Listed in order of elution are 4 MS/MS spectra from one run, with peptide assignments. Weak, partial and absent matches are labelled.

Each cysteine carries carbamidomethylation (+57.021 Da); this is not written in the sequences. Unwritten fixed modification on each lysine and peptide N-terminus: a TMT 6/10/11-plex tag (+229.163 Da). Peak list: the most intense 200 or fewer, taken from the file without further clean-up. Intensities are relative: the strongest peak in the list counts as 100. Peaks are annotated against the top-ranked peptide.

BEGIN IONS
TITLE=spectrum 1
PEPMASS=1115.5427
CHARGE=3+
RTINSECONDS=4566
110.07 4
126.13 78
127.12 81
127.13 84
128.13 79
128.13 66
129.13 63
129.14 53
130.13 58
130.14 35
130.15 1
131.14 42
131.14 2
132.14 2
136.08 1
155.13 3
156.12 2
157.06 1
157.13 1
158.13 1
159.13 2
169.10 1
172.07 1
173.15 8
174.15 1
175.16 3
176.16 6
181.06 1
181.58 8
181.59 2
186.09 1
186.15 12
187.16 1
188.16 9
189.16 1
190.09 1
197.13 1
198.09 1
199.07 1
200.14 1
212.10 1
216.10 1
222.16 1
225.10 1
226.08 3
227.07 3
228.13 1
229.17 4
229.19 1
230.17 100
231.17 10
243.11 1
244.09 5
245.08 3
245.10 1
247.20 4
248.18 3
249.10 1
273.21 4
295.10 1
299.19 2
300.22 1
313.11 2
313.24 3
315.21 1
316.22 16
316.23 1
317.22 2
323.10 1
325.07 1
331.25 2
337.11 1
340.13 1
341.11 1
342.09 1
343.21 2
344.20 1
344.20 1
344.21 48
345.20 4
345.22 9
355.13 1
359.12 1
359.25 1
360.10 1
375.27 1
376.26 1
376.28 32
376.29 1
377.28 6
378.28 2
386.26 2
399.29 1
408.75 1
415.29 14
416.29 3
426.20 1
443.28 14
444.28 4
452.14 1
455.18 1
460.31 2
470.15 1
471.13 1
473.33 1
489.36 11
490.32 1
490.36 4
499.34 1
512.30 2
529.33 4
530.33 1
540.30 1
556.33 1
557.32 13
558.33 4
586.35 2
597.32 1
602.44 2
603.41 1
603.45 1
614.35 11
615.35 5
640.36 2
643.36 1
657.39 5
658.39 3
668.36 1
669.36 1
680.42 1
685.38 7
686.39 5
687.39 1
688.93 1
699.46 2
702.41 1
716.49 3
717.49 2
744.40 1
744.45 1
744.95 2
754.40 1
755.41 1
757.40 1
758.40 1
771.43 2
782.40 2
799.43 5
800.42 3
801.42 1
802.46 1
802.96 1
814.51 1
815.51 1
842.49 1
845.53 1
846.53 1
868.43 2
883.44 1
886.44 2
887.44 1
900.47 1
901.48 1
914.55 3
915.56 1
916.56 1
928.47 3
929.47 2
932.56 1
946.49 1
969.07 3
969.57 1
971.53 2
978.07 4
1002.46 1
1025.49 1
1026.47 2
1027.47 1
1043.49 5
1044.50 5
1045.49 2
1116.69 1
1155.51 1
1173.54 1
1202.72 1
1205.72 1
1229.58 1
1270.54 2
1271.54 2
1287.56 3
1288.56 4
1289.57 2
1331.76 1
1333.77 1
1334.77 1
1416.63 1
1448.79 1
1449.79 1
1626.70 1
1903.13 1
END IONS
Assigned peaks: 376.28 y1 | 489.36 y2 | 602.44 y3 | 716.49 y4 | 845.53 y5 | 344.21 b1 | 443.28 b2 | 557.32 b3 | 614.35 b4 | 685.38 b5 | 799.43 b6 | 928.47 b7 | 1043.49 b8 | 1287.56 b10 | 359.25 y1-NH3 | 699.46 y4-NH3 | 914.55 y6-H3PO4 | 744.45 y9-H3PO4^2 | 540.30 b3-NH3 | 597.32 b4-NH3 | 668.36 b5-NH3 | 782.40 b6-NH3 | 1025.49 b8-H2O | 1026.47 b8-NH3 | 1155.51 b9-NH3 | 1270.54 b10-NH3 | 1626.70 b13-NH3 | 316.22 a1 | 415.29 a2 | 529.33 a3 | 586.35 a4 | 657.39 a5 | 771.43 a6 | 900.47 a7 | 172.07 int(NG) | 186.09 int(AN) | 200.14 int(NI-CO) | 216.10 int(NE-CO) | 226.08 int(NE-H2O) | 227.07 int(ED-H2O) | 228.13 int(NI) | 243.11 int(NGA) | 244.09 int(NE) | 245.08 int(ED) | 341.11 int(NED-H2O) | 342.09 int(DED-H2O) | 359.12 int(NED) | 360.10 int(DED) | 230.17 tag ion | 126.13 reporter | 127.12 reporter | 127.13 reporter | 128.13 reporter | 128.13 reporter | 129.13 reporter | 129.14 reporter | 130.13 reporter | 130.14 reporter | 130.15 reporter | 131.14 reporter | 131.14 reporter | 132.14 reporter M+1 | 231.17 tag ion M+1 | 245.10 int(NE) M+1 | 317.22 a1 M+1 | 345.22 b1 M+1 | 377.28 y1 M+1 | 378.28 y1 M+2 | 416.29 a2 M+1 | 444.28 b2 M+1 | 490.36 y2 M+1 | 530.33 a3 M+1 | 558.33 b3 M+1 | 603.45 y3 M+1 | 615.35 b4 M+1 | 658.39 a5 M+1 | 669.36 b5-NH3 M+1 | 686.39 b5 M+1 | 687.39 b5 M+2 | 717.49 y4 M+1 | 744.95 y9-H3PO4^2 M+1 | 846.53 y5 M+1 | 901.48 a7 M+1 | 915.56 y6-H3PO4 M+1 | 916.56 y6-H3PO4 M+2 | 929.47 b7 M+1 | 1027.47 b8-NH3 M+1 | 1044.50 b8 M+1 | 1045.49 b8 M+2 | 1271.54 b10-NH3 M+1 | 1288.56 b10 M+1 | 1289.57 b10 M+2
Sequences that fit:
- NVNGANEDEDQIDDESKS[+79.9663]ENIIK as its M+1 isotope (0.65)
- NVNGANEDEDQIDDES[+79.9663]KSENIIK as its M+1 isotope (0.30)
Same sequence; the site is what is uncertain.

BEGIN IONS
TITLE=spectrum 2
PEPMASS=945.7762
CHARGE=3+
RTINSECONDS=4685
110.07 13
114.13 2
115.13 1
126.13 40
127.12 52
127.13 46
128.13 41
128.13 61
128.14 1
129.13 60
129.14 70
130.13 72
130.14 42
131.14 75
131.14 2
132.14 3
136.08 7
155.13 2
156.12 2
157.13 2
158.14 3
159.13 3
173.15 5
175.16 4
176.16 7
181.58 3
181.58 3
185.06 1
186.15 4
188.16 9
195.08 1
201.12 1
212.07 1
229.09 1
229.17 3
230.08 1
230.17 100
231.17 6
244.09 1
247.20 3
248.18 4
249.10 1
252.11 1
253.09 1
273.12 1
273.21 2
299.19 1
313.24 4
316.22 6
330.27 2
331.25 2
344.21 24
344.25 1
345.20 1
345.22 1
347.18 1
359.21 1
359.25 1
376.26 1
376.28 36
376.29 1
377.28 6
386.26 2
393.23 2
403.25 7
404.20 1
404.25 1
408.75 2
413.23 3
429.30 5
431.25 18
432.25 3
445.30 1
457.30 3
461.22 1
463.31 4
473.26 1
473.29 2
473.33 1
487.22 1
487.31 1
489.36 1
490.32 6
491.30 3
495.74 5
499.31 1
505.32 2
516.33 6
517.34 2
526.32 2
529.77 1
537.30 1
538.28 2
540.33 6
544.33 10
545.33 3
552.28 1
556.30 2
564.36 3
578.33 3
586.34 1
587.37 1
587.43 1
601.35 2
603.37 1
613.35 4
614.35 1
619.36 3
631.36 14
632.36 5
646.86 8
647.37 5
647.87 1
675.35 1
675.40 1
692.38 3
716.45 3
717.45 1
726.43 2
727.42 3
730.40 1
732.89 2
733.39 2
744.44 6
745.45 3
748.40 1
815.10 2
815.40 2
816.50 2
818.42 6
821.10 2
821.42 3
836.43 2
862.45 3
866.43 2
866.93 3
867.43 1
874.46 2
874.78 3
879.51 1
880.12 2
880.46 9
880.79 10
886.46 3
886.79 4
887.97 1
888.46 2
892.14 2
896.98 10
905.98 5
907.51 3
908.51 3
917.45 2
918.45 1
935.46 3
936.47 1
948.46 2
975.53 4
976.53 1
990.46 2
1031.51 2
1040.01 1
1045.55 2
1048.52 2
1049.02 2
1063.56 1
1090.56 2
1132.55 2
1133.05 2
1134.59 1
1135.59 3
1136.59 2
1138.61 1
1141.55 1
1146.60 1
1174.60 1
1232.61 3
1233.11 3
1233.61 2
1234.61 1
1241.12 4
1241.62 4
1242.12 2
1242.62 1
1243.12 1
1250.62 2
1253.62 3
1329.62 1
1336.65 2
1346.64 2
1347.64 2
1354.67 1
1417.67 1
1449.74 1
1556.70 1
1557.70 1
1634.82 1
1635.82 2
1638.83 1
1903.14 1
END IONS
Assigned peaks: 376.28 y1 | 491.30 y2 | 578.33 y3 | 692.38 y4 | 821.42 y5 | 935.46 y6 | 646.86 y7^2 | 732.89 y9^2 | 344.21 b1 | 431.25 b2 | 544.33 b3 | 631.36 b4 | 744.44 b5 | 907.51 b6 | 359.25 y1-NH3 | 473.29 y2-H2O | 675.35 y4-NH3 | 917.45 y6-H2O | 413.23 b2-H2O | 526.32 b3-H2O | 613.35 b4-H2O | 726.43 b5-H2O | 727.42 b5-NH3 | 316.22 a1 | 403.25 a2 | 516.33 a3 | 603.37 a4 | 716.45 a5 | 879.51 a6 | 601.35 int(KNE) | 136.08 imm Y | 230.17 tag ion | 126.13 reporter | 127.12 reporter | 127.13 reporter | 128.13 reporter | 128.13 reporter | 128.14 reporter | 129.13 reporter | 129.14 reporter | 130.13 reporter | 130.14 reporter | 131.14 reporter | 131.14 reporter | 132.14 reporter M+1 | 231.17 tag ion M+1 | 345.22 b1 M+1 | 377.28 y1 M+1 | 404.25 a2 M+1 | 432.25 b2 M+1 | 517.34 a3 M+1 | 545.33 b3 M+1 | 614.35 b4-H2O M+1 | 632.36 b4 M+1 | 647.37 y7^2 M+1 | 647.87 y7^2 M+2 | 717.45 a5 M+1 | 733.39 y9^2 M+1 | 745.45 b5 M+1 | 908.51 b6 M+1 | 918.45 y6-H2O M+1 | 936.47 y6 M+1
Sequences that fit:
- NSISLYS[+79.9663]S[+79.9663]EGDKNENSDK as its M+1 isotope (0.95)

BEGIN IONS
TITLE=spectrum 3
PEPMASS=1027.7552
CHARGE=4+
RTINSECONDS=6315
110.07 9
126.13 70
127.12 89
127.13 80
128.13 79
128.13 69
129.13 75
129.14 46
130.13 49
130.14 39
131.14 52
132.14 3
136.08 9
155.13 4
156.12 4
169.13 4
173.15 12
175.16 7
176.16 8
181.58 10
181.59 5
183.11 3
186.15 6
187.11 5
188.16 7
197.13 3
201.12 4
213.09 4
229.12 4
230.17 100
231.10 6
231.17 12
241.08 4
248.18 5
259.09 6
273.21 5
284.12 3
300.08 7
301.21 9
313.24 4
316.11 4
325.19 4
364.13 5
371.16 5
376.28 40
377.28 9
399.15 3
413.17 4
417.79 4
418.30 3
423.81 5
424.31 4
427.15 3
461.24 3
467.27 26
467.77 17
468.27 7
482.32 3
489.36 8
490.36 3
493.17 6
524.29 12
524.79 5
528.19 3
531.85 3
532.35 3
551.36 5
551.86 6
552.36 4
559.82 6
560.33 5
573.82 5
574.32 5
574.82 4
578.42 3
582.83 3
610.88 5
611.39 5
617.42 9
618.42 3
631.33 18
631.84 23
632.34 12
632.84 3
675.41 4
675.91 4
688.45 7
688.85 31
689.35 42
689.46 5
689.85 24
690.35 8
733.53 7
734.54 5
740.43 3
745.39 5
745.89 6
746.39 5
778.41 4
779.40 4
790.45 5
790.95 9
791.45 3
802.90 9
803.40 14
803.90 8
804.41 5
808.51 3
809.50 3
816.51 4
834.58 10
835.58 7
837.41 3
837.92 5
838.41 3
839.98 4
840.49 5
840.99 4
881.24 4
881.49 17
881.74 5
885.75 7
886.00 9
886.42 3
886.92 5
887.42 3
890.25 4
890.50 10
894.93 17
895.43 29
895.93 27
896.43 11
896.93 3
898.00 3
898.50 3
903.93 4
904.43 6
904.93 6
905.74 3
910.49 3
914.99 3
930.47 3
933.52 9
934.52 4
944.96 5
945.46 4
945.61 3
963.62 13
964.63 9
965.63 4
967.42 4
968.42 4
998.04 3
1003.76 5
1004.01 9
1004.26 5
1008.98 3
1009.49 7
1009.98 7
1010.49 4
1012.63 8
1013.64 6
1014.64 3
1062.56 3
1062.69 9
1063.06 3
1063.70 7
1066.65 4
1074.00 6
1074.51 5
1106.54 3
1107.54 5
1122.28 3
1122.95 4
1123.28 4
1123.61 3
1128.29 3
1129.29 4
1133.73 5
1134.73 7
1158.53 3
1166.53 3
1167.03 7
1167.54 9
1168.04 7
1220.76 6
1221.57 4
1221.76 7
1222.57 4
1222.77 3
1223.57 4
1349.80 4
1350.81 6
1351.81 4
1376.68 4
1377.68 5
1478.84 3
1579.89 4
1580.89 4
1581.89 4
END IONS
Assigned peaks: 376.28 y1 | 733.53 y2 | 834.58 y3 | 417.79 y3^2 | 963.62 y4 | 482.32 y4^2 | 1062.69 y5 | 531.85 y5^2 | 1133.73 y6 | 1220.76 y7 | 610.88 y7^2 | 1349.80 y8 | 675.41 y8^2 | 1478.84 y9 | 1579.89 y10 | 790.45 y10^2 | 839.98 y11^2 | 301.21 b1 | 461.24 b2 | 933.52 b4 | 467.27 b4^2 | 524.29 b5^2 | 573.82 b6^2 | 631.33 b7^2 | 1376.68 b8 | 688.85 b8^2 | 745.39 b9^2 | 802.90 b10^2 | 945.61 y4-H2O | 837.41 b11-H3PO4^2 | 894.93 b12-H3PO4^2 | 1008.98 b14-H3PO4^2 | 1166.53 b17-H3PO4^2 | 273.21 a1 | 316.11 int(EAD) | 230.17 tag ion | 126.13 reporter | 127.12 reporter | 127.13 reporter | 128.13 reporter | 128.13 reporter | 129.13 reporter | 129.14 reporter | 130.13 reporter | 130.14 reporter | 131.14 reporter | 132.14 reporter M+1 | 231.17 tag ion M+1 | 377.28 y1 M+1 | 418.30 y3^2 M+1 | 467.77 b4^2 M+1 | 468.27 b4^2 M+2 | 524.79 b5^2 M+1 | 532.35 y5^2 M+1 | 574.32 b6^2 M+1 | 574.82 b6^2 M+2 | 611.39 y7^2 M+1 | 631.84 b7^2 M+1 | 632.34 b7^2 M+2 | 632.84 b7^2 M+3 | 675.91 y8^2 M+1 | 689.35 b8^2 M+1 | 689.85 b8^2 M+2 | 690.35 b8^2 M+3 | 734.54 y2 M+1 | 745.89 b9^2 M+1 | 746.39 b9^2 M+2 | 790.95 y10^2 M+1 | 791.45 y10^2 M+2 | 803.40 b10^2 M+1 | 803.90 b10^2 M+2 | 804.41 b10^2 M+3 | 835.58 y3 M+1 | 837.92 b11-H3PO4^2 M+1 | 838.41 b11-H3PO4^2 M+2 | 840.49 y11^2 M+1 | 840.99 y11^2 M+2 | 895.43 b12-H3PO4^2 M+1 | 895.93 b12-H3PO4^2 M+2 | 896.43 b12-H3PO4^2 M+3 | 934.52 b4 M+1 | 964.63 y4 M+1 | 965.63 y4 M+2 | 1063.70 y5 M+1 | 1167.03 b17-H3PO4^2 M+1 | 1167.54 b17-H3PO4^2 M+2 | 1168.04 b17-H3PO4^2 M+3 | 1221.76 y7 M+1 | 1222.77 y7 M+2 | 1350.81 y8 M+1 | 1351.81 y8 M+2 | 1377.68 b8 M+1 | 1580.89 y10 M+1 | 1581.89 y10 M+2
Sequences that fit:
- ACKN[+0.9840]NVDDLDS[+79.9663]DVEEADVTEESAVETKK (0.90)

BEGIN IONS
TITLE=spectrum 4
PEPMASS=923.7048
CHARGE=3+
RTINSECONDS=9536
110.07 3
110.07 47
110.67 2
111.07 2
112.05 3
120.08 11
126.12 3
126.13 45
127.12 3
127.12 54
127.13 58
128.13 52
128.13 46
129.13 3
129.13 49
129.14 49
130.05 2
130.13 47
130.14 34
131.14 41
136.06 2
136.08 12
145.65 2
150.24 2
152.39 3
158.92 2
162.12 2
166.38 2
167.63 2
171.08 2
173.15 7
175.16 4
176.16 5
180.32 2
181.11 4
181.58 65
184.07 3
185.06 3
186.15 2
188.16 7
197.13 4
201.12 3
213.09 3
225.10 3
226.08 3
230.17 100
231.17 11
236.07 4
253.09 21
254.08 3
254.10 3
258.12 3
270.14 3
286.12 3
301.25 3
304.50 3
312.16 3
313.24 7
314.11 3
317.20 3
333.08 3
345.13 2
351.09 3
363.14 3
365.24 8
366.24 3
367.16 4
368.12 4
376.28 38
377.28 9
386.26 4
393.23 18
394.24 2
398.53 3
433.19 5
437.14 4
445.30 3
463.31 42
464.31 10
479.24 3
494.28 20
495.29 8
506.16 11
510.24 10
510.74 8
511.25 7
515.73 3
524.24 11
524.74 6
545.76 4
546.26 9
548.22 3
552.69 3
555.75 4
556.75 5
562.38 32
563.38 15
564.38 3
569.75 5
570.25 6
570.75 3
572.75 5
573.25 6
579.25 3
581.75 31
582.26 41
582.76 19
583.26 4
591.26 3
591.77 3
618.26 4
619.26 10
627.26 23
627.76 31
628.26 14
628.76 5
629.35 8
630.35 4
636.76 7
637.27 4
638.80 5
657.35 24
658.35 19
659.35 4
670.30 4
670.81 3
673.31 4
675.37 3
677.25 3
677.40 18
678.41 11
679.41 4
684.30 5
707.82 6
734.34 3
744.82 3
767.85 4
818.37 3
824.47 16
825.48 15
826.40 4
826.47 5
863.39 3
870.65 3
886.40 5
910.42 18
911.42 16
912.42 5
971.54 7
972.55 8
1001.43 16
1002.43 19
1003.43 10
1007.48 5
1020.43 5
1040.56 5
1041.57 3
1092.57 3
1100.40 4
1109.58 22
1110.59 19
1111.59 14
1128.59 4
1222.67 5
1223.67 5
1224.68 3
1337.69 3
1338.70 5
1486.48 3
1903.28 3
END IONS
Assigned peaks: 376.28 y1 | 463.31 y2 | 562.38 y3 | 677.40 y4 | 824.47 y5 | 971.54 y6 | 393.23 b1 | 494.28 b2 | 657.35 b3 | 445.30 y2-H2O | 1040.56 y7-H3PO4 | 886.40 b5-H3PO4 | 1001.43 b6-H3PO4 | 569.75 b7-H3PO4^2 | 627.26 b8-H3PO4^2 | 365.24 a1 | 629.35 a3 | 368.12 int(DHD) | 110.07 imm H | 120.08 imm F | 136.08 imm Y | 230.17 tag ion | 126.12 reporter | 126.13 reporter | 127.12 reporter | 127.12 reporter | 127.13 reporter | 128.13 reporter | 128.13 reporter | 129.13 reporter | 129.13 reporter | 129.14 reporter | 130.13 reporter | 130.14 reporter | 131.14 reporter | 111.07 imm H M+1 | 231.17 tag ion M+1 | 366.24 a1 M+1 | 377.28 y1 M+1 | 394.24 b1 M+1 | 464.31 y2 M+1 | 495.29 b2 M+1 | 563.38 y3 M+1 | 564.38 y3 M+2 | 570.25 b7-H3PO4^2 M+1 | 570.75 b7-H3PO4^2 M+2 | 627.76 b8-H3PO4^2 M+1 | 628.26 b8-H3PO4^2 M+2 | 628.76 b8-H3PO4^2 M+3 | 630.35 a3 M+1 | 658.35 b3 M+1 | 659.35 b3 M+2 | 678.41 y4 M+1 | 679.41 y4 M+2 | 825.48 y5 M+1 | 826.47 y5 M+2 | 972.55 y6 M+1 | 1002.43 b6-H3PO4 M+1 | 1003.43 b6-H3PO4 M+2 | 1041.57 y7-H3PO4 M+1
Sequences that fit:
- YTYCS[+79.9663]DHDIS[+79.9663]S[+79.9663]FFDVSK (0.98)

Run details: Sample organism: Plasmodium falciparum 3D7. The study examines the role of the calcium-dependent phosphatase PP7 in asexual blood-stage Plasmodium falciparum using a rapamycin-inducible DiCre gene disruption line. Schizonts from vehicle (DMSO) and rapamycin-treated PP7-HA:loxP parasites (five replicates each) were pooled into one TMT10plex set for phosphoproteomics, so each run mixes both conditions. Sample conditions: strain: 3D7 DiCre PP7-HA:loxP; material: schizonts (saponin-lysed parasite pellet); medium: RPMI 1640 with Albumax II in human erythrocytes; extract: SMOAC phosphopeptide enrichment, basic reversed-phase fractionation; tmt channels: vehicle (DMSO) vs rapamycin-induced PP7 disruption, 5 each; fraction: fraction 4. The digesting enzyme was trypsin. Acquired on Orbitrap Eclipse with HCD.